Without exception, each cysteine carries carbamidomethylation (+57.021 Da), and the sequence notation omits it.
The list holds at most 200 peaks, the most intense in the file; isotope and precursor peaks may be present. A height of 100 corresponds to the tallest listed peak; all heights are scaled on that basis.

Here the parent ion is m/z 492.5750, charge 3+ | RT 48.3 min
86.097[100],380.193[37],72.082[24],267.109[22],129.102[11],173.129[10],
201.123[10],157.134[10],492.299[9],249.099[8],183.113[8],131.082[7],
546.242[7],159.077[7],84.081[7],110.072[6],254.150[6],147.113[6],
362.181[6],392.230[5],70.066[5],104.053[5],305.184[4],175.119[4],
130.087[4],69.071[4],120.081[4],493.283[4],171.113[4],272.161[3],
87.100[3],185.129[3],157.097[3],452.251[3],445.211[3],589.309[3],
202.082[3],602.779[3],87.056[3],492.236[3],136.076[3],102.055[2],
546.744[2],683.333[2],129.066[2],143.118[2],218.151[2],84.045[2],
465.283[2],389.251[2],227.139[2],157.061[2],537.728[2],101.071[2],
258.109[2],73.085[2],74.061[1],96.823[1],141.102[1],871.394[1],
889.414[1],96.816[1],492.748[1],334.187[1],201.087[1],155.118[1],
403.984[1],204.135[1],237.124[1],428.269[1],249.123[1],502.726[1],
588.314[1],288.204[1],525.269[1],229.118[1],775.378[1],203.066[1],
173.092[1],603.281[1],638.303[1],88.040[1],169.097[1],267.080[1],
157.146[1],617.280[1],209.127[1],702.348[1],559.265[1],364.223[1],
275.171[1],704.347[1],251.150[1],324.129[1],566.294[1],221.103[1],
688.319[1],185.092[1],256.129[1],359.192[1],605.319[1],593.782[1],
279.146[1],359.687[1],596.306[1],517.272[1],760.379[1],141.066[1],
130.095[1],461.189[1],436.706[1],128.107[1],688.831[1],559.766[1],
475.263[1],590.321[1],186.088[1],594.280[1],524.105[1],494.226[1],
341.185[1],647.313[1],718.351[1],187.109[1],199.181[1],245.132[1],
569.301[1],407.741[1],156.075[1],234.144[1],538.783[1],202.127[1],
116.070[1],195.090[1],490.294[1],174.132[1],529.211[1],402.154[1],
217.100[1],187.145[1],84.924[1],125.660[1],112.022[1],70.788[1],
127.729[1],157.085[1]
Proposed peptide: ISALSDNGEHFSAK - high
Mods: none; Molecular formula: C63H98N18O23; Monoisotopic mass: 1474.7052 Da; Matched intensity: 61%; Bond coverage: 12 of 13; Protein match: Lon protease (lon, P0A9M0); Protein positions: 100-113; Taxon: Escherichia coli; Measured neutral mass: 1474.703 Da; Residues the ladder does not order: I1-S2
Peak identities: 74.061 y1^2, 84.045 imm. E-18, 84.081 imm. K-17, 86.097 imm. L/I, 87.056 imm. N, 87.100 imm. L/I 13C, 88.040 imm. D, 102.055 imm. E, 110.072 imm. H, 120.081 imm. F, 129.102 y1-18, 130.087 y1-17, 131.082 internal-SA-28, 141.066 internal-SA-18, 147.113 y1, 157.134 internal-AL-28, 159.077 internal-SA, 173.129 a2, 174.132 a2 13C, 183.113 b2-18, 185.129 internal-AL, 201.123 b2, 202.127 b2 13C, 203.066 internal-SD, 218.151 y2, 249.099 internal-EH-18, 254.150 b3-18, 267.109 internal-EH, 272.161 b3, 305.184 y3, 324.129 internal-GEH, 359.192 internal-SALS, 445.211 y8^2, 452.251 y4, 502.726 y9^2, 537.728 y10-17^2, 546.242 y10^2, 546.744 y10^2 13C, 589.309 y5, 593.782 y11-18^2, 594.280 y11-18^2 13C, 602.779 y11^2, 603.281 y11^2 13C, 638.303 y12^2, 683.333 b7-18, 718.351 y6, 775.378 y7, 889.414 y8

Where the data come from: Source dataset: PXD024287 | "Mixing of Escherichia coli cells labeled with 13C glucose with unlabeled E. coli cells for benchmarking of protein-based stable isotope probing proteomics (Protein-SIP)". Derived from Escherichia coli. SDT lysis at 95 °C, FASP tryptic digestion; 400 ng peptides on a C18 precolumn and 50 cm PepMap C18 EASY-Spray column, 140 min gradient, Q Exactive Plus, MS1 resolution 70,000. Recorded for this sample: strain: K-12; material: cell pellet; medium: M9 minimal medium with glucose. Protease for the digest: trypsin. Instrument = Q Exactive Plus; fragmentation = HCD.